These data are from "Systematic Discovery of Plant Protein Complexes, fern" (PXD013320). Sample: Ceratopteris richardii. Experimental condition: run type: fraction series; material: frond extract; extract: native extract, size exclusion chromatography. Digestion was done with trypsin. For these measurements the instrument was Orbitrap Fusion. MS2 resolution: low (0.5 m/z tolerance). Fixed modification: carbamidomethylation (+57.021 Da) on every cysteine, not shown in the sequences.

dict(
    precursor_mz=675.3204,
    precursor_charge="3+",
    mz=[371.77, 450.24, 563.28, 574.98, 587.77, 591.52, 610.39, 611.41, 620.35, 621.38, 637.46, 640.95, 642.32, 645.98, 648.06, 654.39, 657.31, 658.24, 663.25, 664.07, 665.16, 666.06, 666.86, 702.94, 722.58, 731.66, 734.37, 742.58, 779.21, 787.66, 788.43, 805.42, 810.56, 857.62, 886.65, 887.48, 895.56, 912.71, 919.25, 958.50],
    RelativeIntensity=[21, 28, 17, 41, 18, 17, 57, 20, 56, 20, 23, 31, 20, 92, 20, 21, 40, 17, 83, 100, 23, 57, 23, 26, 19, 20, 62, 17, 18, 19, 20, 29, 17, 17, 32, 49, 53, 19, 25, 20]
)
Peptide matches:
- AYGIEHWTFNANGLM[Oxidation]QR (prob. 99%)
PTMs: oxidation on M15 | Theoretical neutral mass: 2022.9370 Da | Error: +1.2 ppm | Cleavages seen: 8 of 16 | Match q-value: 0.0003
Assignments:
y3: 450.24
y4: 563.28
b10 2+: 610.39
y5: 620.35
y5 isotope: 621.38
b11 2+: 645.98
b12 2+: 702.94
b13-H2O 2+: 722.58
b13 2+: 731.66
y6: 734.37
y7: 805.42
y13 2+: 810.56
y15 2+: 895.56
b8: 958.50